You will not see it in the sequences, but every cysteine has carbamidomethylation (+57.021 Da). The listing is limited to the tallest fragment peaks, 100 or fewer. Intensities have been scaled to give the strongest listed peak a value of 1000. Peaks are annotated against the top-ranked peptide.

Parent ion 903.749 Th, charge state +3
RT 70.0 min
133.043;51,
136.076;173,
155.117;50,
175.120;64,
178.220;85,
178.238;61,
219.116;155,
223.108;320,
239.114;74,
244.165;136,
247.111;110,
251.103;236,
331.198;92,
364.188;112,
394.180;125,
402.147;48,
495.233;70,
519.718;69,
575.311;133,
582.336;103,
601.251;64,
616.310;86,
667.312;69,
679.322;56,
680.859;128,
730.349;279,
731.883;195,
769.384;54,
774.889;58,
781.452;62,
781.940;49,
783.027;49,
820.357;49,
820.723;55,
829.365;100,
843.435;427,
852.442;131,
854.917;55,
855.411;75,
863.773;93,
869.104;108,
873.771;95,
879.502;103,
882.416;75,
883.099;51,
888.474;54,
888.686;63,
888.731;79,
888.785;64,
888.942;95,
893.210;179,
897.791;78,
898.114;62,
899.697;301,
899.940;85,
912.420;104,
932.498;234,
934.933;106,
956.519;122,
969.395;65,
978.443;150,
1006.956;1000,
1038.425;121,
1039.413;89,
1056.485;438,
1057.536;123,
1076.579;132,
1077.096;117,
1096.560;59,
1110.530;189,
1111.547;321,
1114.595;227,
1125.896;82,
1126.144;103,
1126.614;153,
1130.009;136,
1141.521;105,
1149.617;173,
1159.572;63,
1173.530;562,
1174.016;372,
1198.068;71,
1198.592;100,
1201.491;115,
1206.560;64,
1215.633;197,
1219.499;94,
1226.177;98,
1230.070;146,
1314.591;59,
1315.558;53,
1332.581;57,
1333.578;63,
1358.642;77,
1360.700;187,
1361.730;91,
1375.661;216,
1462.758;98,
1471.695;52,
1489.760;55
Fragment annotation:
m/z 175.120: y1 +R
m/z 852.442: y6
m/z 1149.617: y9 +PTV
m/z 575.311: y9^2+
m/z 1360.700: y11 +PN
m/z 680.859: y11^2+
m/z 774.889: y13^2+ +TS
m/z 854.917: y14^2+ +C
m/z 934.933: y15^2+ +C
m/z 978.443: y16^2+ +S
m/z 1006.956: y17^2+ +G
m/z 1056.485: y18^2+ +V
m/z 1130.009: y19^2+ +M[Oxidation]
m/z 1173.530: y20^2+ +S
m/z 1230.070: y21^2+ +L
m/z 251.103: b2 +SY
m/z 364.188: b3 +L
m/z 1141.521: y20-CH4SO^2+
m/z 1198.068: y21-CH4SO^2+
m/z 679.322: b6-H2O
m/z 223.108: a2
m/z 882.416: prec-CH4SO^3+
m/z 133.043: Imm-C(cam)
m/z 136.076: Imm-Y
m/z 855.411: y14^2+ isotope
ID: SYLSM[Oxidation]VGSCCTSPNPTVCFLKER
Probability: 0.99
Modified residues: oxidation on M5
Calculated mass: 2708.2067 Da
Explained intensity: 36%
Source protein: Vitamin D-binding protein (GC, Q3MHN5)
Species: Bos taurus
Measured neutral mass: 2708.225 Da
Residues the ladder does not order: S1-Y2, T11-S12, P13-N14, P15-V17, C18-E22

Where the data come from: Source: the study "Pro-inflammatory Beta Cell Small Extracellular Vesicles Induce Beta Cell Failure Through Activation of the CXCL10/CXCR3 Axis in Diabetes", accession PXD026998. Derived from Mus musculus. The sample: strain: MIN6; material: small extracellular vesicles from beta cells; treatment: pro-inflammatory cytokines. The proteins underwent trypsin digestion. The measurements used Orbitrap Fusion Lumos as the mass spectrometer and HCD for fragmentation.